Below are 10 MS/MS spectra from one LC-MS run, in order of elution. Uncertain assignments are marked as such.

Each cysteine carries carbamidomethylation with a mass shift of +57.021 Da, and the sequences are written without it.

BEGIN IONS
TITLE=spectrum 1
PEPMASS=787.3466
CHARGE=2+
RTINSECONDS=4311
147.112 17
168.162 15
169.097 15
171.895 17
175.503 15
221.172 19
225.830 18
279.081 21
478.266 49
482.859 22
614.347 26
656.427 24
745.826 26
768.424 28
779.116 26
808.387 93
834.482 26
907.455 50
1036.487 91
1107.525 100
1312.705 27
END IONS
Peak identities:
1107.525: y10
808.387: y7
1036.487: y9
907.455: y8
478.266: y4
279.081: internal MM[Oxidation]
147.112: y1
169.097: internal PA
Possible peptides:
1) STMM[Oxidation]AEVTDNPAYK (70%)
2) STM[Oxidation]MAEVTDNPAYK (20%)
Same sequence; the site is what is uncertain.

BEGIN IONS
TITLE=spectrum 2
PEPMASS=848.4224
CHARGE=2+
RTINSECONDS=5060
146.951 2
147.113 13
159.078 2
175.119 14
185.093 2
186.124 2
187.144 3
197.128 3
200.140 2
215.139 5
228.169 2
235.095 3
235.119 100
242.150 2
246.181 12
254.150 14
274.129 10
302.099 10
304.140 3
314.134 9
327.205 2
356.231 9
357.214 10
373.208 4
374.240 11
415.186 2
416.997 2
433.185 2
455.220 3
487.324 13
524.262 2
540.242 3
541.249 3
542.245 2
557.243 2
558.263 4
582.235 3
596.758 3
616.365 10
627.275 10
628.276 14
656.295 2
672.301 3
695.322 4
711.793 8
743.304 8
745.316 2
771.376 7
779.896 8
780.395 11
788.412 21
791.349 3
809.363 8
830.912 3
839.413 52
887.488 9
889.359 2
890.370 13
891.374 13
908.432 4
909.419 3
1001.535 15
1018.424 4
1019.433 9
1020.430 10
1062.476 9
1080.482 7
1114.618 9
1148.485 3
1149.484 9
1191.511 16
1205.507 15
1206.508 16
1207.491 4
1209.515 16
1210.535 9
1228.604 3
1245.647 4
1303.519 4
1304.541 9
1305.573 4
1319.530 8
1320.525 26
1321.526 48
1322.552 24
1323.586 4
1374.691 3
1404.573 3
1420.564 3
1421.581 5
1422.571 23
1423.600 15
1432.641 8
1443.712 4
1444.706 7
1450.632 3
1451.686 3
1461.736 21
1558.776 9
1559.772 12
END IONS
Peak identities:
235.119: b2
839.413: precursor-H2O++
788.412: y7
1461.736: y13
1209.515: b11
1191.511: b11-H2O
1001.535: y9
487.324: y4
147.113: y1
246.181: y2
1559.772: y14 iso1
780.395: y14++ iso1
374.240: y3
616.365: y5
302.099: internal GDE
357.214: y3-NH3
314.134: internal PSE
1114.618: y10
1558.776: y14
887.488: y8
1062.476: b10-H2O
356.231: y3-H2O
809.363: b7
779.896: y14++
1432.641: b13-H2O
1444.706: y13-NH3
771.376: y7-NH3
1080.482: b10
1443.712: y13-H2O
908.432: b8
1245.647: y11
558.263: internal PSEML
1305.573: b12-NH3
695.322: b6
1374.691: y12
582.235: b5
672.301: internal PSEMLN
304.140: b3-H2O
791.349: b7-H2O
1228.604: y11-NH3
596.758: b11-NH3++
242.150: internal IQ
228.169: y2-H2O
433.185: b4-H2O
415.186: internal GDEI
185.093: internal PS
327.205: internal LNV
Possible peptides:
1) HPSEMLNVGDEIQVK (99%)
Mods: none; Calculated monoisotopic mass: 1694.8298 Da; Precursor error: +0.3 ppm; Cleavages seen: 13 of 14

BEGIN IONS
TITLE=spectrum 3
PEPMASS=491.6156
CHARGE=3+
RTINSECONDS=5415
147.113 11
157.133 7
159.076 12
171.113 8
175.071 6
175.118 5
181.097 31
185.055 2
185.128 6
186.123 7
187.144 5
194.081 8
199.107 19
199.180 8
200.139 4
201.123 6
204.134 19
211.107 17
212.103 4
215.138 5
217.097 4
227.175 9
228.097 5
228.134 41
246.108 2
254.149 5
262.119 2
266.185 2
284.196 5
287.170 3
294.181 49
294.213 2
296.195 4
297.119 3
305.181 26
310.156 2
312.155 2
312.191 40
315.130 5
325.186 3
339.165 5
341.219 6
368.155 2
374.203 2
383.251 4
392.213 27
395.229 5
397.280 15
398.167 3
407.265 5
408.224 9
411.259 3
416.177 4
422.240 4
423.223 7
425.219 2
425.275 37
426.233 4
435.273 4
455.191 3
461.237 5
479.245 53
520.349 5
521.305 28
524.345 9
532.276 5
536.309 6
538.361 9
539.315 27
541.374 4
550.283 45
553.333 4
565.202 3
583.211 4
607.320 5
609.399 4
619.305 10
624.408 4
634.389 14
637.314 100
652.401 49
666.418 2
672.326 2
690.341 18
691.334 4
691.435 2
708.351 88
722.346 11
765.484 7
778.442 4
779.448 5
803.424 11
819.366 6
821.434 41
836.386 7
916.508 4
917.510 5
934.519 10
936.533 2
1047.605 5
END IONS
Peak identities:
637.314: y7
708.351: y8
479.245: y5
652.401: b6
294.181: internal PTI-H2O
550.283: y6
228.134: b2
821.434: y9
312.191: internal PTI
425.275: internal PTII
181.097: internal PT-H2O
521.305: b5-H2O
539.315: b5
392.213: y4
305.181: y3
204.134: y2
199.107: internal PT
690.341: y8-H2O
211.107: b2-NH3
634.389: b6-H2O
159.076: internal AS
147.113: y1
803.424: y9-H2O
619.305: y7-H2O
934.519: y10
408.224: b4-H2O
538.361: internal PTIIL
227.175: internal II
171.113: internal PT-CO
199.180: internal II-CO
157.133: internal LA-CO
765.484: b7
186.123: y2-H2O
175.071: internal SS
185.128: internal LA
461.237: y5-H2O
228.097: internal SAS-H2O
1047.605: y11
187.144: internal TI-CO
215.138: internal TI
532.276: y6-H2O
426.233: b4
624.408: a6
916.508: y10-H2O
200.139: a2
609.399: internal PTIILA
287.170: y3-H2O
325.186: b3
374.203: y4-H2O
310.156: y7-H2O++
246.108: internal SAS
Possible peptides:
1) VQPTIILASASSTGK (99%)
Mods: none; Calculated monoisotopic mass: 1471.8246 Da; Precursor error: +0.2 ppm; Cleavages seen: 13 of 14

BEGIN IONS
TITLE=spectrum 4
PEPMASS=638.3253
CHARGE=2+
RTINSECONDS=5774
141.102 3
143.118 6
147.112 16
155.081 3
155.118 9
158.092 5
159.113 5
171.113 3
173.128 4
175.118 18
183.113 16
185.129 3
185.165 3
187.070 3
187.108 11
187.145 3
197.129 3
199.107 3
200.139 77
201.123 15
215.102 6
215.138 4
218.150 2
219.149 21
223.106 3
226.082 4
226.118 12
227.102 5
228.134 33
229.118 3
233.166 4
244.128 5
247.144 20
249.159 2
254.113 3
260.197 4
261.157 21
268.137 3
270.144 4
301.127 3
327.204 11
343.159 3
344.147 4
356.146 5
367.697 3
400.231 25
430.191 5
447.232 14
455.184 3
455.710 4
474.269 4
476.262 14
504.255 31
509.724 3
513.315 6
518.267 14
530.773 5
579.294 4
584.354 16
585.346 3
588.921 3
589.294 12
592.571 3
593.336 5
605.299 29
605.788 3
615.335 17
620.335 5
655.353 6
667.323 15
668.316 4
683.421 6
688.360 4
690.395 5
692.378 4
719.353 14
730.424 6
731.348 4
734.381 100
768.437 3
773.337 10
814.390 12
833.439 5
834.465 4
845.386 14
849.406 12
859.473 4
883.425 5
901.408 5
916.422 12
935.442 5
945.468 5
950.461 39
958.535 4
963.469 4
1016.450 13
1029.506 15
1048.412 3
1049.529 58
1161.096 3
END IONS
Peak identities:
219.149: a2
247.144: b2
615.335: y5
147.112: y1
1029.506: y9
845.386: y7
1016.450: b9
916.422: y8
260.197: y2
Possible peptides:
1) VFLADDPEEIK (90%)
Mods: none; Calculated monoisotopic mass: 1274.6394 Da; Precursor error: -2.7 ppm; Cleavages seen: 6 of 10

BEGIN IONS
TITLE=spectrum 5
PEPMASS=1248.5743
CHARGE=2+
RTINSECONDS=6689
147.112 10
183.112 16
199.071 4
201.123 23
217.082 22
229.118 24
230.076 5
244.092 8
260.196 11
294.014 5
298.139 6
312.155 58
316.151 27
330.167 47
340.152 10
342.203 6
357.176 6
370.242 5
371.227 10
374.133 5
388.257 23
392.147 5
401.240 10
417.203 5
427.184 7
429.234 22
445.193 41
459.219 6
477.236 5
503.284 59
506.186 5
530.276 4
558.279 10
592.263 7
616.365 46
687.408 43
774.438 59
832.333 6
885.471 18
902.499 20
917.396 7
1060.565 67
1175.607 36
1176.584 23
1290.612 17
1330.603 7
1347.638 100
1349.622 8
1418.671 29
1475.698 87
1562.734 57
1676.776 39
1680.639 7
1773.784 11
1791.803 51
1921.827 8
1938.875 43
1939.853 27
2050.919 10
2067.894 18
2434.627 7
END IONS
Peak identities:
1347.638: y13
1475.698: y15
1060.565: y10
774.438: y7
503.284: y4
312.155: b3-H2O
1562.734: y16
1791.803: y18
330.167: b3
616.365: y5
1938.875: y19
687.408: y6
445.193: internal SEVE
1676.776: y17
1175.607: y11
1418.671: y14
316.151: internal SEV
229.118: internal EV
201.123: b2
388.257: y3
217.082: internal SE
429.234: b4
902.499: y8
2067.894: y20
885.471: y8-NH3
1290.612: y12
183.112: b2-H2O
1773.784: y18-H2O
260.196: y2
147.112: y1
371.227: y3-NH3
2050.919: y20-NH3
401.240: a4
558.279: b5
244.092: internal DQ
1921.827: y19-NH3
917.396: b8-NH3
1330.603: y13-NH3
298.139: internal SEV-H2O
357.176: internal LDQ
392.147: internal EFD
506.186: internal EFDN
374.133: internal DNSG
230.076: internal DN
199.071: internal SE-H2O
Possible peptides:
1) ISEVEFDNSGAGDDGTQSALDQIK (99%)
Mods: none; Calculated monoisotopic mass: 2495.1300 Da; Precursor error: +1.6 ppm; Cleavages seen: 21 of 23

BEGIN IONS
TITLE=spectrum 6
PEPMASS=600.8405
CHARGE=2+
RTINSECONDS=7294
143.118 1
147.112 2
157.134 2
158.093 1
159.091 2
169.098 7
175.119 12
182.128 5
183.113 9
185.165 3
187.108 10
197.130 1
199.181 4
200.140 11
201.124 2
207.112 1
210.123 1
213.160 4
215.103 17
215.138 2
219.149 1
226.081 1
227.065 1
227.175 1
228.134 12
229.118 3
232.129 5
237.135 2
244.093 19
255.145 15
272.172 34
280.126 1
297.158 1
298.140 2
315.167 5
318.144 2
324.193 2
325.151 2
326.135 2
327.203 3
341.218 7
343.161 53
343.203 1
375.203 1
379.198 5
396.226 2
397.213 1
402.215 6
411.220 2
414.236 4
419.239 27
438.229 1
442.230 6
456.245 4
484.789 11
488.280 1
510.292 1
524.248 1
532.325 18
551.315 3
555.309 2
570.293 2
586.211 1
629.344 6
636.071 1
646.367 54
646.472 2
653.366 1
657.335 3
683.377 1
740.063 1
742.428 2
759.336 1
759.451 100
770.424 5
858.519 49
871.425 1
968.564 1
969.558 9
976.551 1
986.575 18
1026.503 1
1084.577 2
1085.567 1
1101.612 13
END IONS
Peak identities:
759.451: y6
646.367: y5
343.161: b3
858.519: y7
272.172: y2
419.239: y3
244.093: internal DQ
986.575: y8
532.325: y4
215.103: b2
255.145: y2-NH3
1101.612: y9
175.119: y1
228.134: internal QV
200.140: internal QV-CO
187.108: a2
969.558: y8-NH3
341.218: internal QVL
442.230: b4
402.215: y3-NH3
629.344: y5-NH3
315.167: a3
414.236: a4
213.160: internal VL
456.245: internal DQVL
185.165: internal VL-CO
327.203: internal VLN
326.135: b3-NH3
325.151: b3-H2O
742.428: y6-NH3
1084.577: y9-NH3
555.309: b5
158.093: y1-NH3
375.203: internal NLF
Possible peptides:
1) VDQVLNLFPR (99%)
Mods: none; Calculated monoisotopic mass: 1199.6663 Da; Precursor error: +0.2 ppm; Cleavages seen: 9 of 9

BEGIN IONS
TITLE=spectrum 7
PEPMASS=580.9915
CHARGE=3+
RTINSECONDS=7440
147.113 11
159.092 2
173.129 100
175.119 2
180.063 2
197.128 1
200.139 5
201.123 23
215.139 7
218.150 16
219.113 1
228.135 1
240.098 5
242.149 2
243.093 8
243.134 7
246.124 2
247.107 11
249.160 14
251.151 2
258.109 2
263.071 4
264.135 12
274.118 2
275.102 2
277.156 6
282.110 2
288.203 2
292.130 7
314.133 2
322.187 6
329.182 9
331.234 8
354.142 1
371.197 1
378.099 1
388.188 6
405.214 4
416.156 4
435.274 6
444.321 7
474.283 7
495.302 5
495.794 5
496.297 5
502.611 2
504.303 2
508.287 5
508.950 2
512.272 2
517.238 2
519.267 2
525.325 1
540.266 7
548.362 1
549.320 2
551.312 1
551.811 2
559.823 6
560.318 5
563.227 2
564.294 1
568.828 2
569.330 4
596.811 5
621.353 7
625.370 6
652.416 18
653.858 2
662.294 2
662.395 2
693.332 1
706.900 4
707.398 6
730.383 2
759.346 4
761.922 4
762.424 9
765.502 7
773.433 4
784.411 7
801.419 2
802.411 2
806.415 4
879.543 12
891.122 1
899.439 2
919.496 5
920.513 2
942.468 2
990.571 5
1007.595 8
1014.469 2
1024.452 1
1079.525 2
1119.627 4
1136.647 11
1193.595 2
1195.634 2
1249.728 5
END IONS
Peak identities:
173.129: a2
201.123: b2
652.416: y6
218.150: y2
249.160: internal YL-CO
264.135: internal QY-CO
879.543: y8
1136.647: y10
147.113: y1
762.424: b13++
329.182: b3
331.234: y3
1007.595: y9
292.130: internal QY
765.502: y7
215.139: internal LE-CO
243.134: internal LE
444.321: y4
277.156: internal YL
322.187: internal LAH
435.274: internal LAHL
707.398: y12++ iso1
559.823: y10-H2O++
625.370: y11++
1249.728: y11
496.297: y9-NH3++ iso1
495.794: y9-NH3++
200.139: y2-H2O
990.571: y9-NH3
240.098: internal EQ-H2O
560.318: y10-NH3++
761.922: y13-H2O++
1119.627: y10-NH3
706.900: y12++
405.214: internal IQY
251.151: internal HL
258.109: internal EQ
504.303: y9++
568.828: y10++
242.149: internal IQ
228.135: internal NL
Possible peptides:
1) SIQYLEQNLAHLIAK (99%)
Mods: none; Calculated monoisotopic mass: 1739.9570 Da; Precursor error: -2.5 ppm; Cleavages seen: 12 of 14

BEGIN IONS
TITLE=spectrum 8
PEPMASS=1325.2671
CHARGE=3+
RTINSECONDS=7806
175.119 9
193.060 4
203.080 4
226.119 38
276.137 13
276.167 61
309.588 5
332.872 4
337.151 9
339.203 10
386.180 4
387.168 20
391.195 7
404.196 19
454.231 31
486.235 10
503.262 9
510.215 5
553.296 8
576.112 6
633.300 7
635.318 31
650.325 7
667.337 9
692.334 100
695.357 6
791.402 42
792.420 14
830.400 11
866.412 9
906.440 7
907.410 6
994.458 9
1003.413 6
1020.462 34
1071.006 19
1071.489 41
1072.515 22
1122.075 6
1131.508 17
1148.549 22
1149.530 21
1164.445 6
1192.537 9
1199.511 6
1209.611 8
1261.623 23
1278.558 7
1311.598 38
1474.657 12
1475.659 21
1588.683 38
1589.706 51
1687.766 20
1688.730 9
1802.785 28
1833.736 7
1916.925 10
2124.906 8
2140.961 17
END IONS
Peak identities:
692.334: y6
276.167: y2
791.402: y7
226.119: internal PQ
1311.598: y11
1588.683: y13
1020.462: y9
454.231: internal PQLD
635.318: y5
1802.785: y15
1148.549: y10
387.168: b3-NH3
1687.766: y14
404.196: b3
1071.006: y18++
1131.508: y10-NH3
2140.961: y18
276.137: b2
1474.657: y12
486.235: b4-NH3
339.203: internal PQL
175.119: y1
1192.537: b10-NH3
667.337: internal PQLDVN
994.458: b8
866.412: b7
503.262: b4
553.296: internal PQLDV
1278.558: b11-H2O
633.300: b5-NH3
906.440: y8
650.325: b5
391.195: y3
386.180: b3-H2O
Possible peptides:
1) QFQVFSEQNTSSYSAEPQLDVNYYQNDVGPFDTR (99%)
Mods: none; Calculated monoisotopic mass: 3972.7715 Da; Precursor error: +2.0 ppm; Cleavages seen: 21 of 33

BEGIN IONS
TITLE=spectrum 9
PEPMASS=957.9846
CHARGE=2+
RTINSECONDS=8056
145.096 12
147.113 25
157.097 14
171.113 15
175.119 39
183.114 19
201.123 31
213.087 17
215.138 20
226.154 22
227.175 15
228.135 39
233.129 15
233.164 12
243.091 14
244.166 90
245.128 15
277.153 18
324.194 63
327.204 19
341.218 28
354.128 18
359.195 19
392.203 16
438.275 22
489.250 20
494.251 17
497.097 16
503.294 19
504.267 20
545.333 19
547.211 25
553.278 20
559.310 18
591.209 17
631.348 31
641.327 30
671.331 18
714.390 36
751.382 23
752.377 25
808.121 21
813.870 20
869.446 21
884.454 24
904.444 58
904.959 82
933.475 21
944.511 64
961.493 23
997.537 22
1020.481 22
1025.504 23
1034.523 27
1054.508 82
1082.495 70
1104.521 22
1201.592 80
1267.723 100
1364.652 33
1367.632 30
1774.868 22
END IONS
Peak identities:
1054.508: y9
1201.592: y10
324.194: b3
714.390: b6
1364.652: y11
641.327: y5
341.218: internal LLN
147.113: y1
504.267: y4
183.114: a2
Possible peptides:
1) [Gln->pyro-Glu]-QVLLNYFGNLEHVEEK (90%)
Mods: cyclisation to pyroglutamate on the N-terminus; Calculated monoisotopic mass: 1913.9523 Da; Precursor error: +1.2 ppm; Cleavages seen: 7 of 15

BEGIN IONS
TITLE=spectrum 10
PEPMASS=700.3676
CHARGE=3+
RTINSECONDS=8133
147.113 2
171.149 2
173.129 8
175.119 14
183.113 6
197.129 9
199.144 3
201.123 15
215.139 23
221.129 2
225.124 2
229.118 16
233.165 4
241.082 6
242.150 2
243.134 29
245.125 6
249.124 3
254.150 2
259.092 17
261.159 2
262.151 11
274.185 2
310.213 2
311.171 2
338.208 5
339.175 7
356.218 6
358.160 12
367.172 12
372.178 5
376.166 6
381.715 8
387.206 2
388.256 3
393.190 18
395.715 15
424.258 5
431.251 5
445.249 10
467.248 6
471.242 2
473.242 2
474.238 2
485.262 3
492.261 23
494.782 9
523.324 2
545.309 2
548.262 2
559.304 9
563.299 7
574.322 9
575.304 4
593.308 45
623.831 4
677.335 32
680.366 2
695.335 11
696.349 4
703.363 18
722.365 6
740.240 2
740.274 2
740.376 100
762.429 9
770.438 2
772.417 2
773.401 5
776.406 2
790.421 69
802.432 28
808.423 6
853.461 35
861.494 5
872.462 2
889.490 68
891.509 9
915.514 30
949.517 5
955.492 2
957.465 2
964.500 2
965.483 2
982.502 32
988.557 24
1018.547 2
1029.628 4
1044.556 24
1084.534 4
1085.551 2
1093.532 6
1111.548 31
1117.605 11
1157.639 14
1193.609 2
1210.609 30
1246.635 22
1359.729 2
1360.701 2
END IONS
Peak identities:
740.376: y6
790.421: b8
889.490: b9
593.308: y5
853.461: y7
677.335: b7
982.502: y8
1111.548: y9
1210.609: y10
243.134: internal EI
988.557: b10
492.261: y4
215.139: internal EI-CO
1246.635: b12
393.190: y3
259.092: internal EE
229.118: internal VE
201.123: internal TV
395.715: b8++
175.119: y1
358.160: internal VEE
367.172: b4
262.151: y2
1117.605: b11
445.249: b9++
494.782: b10++
559.304: b11++
762.429: a8
197.129: internal PV
173.129: internal TV-CO
339.175: b7++
563.299: b6
183.113: internal TV-H2O
245.125: y2-NH3
376.166: y3-NH3
1093.532: y9-H2O
241.082: internal EE-H2O
722.365: y6-H2O
773.401: b8-NH3
861.494: a9
372.178: internal EEI
424.258: internal PVNI
575.304: y5-H2O
233.165: internal IF-CO
623.831: b12++
249.124: internal FT
199.144: internal VV
965.483: y8-NH3
1359.729: b13
311.171: internal PVN
225.124: internal EI-H2O
523.324: internal PVNIV
471.242: internal VEEI
171.149: internal VV-CO
261.159: internal IF
872.462: b9-NH3
772.417: b8-H2O
964.500: y8-H2O
680.366: b13++
221.129: internal FT-CO
Possible peptides:
1) GTAHPVNIVVEEIFTVMSR (99%)
Mods: none; Calculated monoisotopic mass: 2098.0881 Da; Precursor error: -3.4 ppm; Cleavages seen: 14 of 18
Likely interfering peptide: QINYVGAGTIEFIFDNATK [z=3] - y1 147.113, b2 242.150, y6 695.335, y7 808.423, y8 955.492, y9 1084.534

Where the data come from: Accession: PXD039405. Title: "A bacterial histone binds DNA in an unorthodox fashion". Whole cell extracts or sucrose-gradient fractions digested with LysC/trypsin (iST PreOmics kit); nano-LC C18 with DMSO/formic acid gradients; data-dependent positive mode on Q Exactive (HCD) or LTQ Orbitrap Velos (CID); MaxQuant label-free quantification. Sample conditions: organism: Bdellovibrio bacteriovorus; material: cells; extract: whole cell extract; method: Q Exactive, HCD, 120 min gradient. Peptides were produced with trypsin as the protease. Fragmentation type: HCD.